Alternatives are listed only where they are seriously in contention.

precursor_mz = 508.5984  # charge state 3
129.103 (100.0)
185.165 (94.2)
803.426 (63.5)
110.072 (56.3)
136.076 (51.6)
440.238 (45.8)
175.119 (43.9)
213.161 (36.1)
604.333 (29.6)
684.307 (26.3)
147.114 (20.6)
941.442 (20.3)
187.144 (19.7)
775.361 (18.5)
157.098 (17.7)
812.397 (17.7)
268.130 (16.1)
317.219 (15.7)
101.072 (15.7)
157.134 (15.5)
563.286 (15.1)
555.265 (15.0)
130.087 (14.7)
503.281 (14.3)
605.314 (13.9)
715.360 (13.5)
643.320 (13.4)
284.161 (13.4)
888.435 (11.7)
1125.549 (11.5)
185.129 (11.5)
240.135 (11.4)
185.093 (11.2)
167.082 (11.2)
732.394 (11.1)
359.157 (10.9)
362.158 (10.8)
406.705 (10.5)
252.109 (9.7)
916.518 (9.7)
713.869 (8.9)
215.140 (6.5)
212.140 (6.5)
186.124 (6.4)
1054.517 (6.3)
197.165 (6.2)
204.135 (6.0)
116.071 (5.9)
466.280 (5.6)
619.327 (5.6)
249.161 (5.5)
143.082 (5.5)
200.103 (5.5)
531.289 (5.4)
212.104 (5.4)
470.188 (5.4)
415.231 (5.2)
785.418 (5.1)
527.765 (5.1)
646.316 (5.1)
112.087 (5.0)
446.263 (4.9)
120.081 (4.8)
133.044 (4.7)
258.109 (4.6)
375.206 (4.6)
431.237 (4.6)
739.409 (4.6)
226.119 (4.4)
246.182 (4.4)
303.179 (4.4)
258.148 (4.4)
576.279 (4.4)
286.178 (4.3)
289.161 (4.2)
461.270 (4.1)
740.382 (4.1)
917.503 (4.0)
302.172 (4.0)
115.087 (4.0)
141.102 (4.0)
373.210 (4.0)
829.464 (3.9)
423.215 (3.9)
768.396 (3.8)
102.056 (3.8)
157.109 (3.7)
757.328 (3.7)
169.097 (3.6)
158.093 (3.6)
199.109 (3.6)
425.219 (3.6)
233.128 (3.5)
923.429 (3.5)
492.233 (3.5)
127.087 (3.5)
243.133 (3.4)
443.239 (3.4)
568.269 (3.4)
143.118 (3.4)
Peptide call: PSTIALEKEDHQR (prob. 99%)
Mods: none; Calculated monoisotopic mass: 1522.7740 Da; Explained intensity: 33%; Bonds covered: 11 of 12; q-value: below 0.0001; Source protein: Sterol 24-C-methyltransferase erg-4 (erg-4, Q9P3R1); Protein positions: 2-14; Measured neutral mass: 1522.773 Da
Peak annotations:
mz,ion
110.072,imm(H)
440.238,y3
175.119,y1
684.307,y5
941.442,y7
157.098,a2
812.397,y6
268.130,b3-H2O
101.072,imm(Q)
563.286,y9^2+
555.265,y4
284.161,int STI-H2O
1125.549,y9
185.093,b2
167.082,b2-H2O
406.705,y6^2+
713.869,y12^2+
1054.517,y8
527.765,y8^2+
112.087,imm(R-NH3)
303.179,y2
258.148,a3
286.178,int TIA
302.172,int STI
373.210,int STIA
423.215,y3-NH3
102.056,imm(E)
157.109,y1-H2O
158.093,y1-NH3
923.429,y7-H2O

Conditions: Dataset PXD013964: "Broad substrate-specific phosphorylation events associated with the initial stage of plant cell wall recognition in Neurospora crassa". Taxon: Neurospora crassa. Mycelia lysed, reduced, alkylated, trypsin digested, C18 desalted; 200 µg peptides enriched for phosphopeptides by Fe3+-NTA IMAC; label-free LC-MS/MS on Q Exactive (HF) for global and phospho-proteome. Conditions of this sample: strain: FGSC 2489; genotype: wild type; medium: Vogel's salts, pre-grown on 2% sucrose; treatment: cellobiose; dose: 0.5%; time: 2 minute. The protease used was trypsin.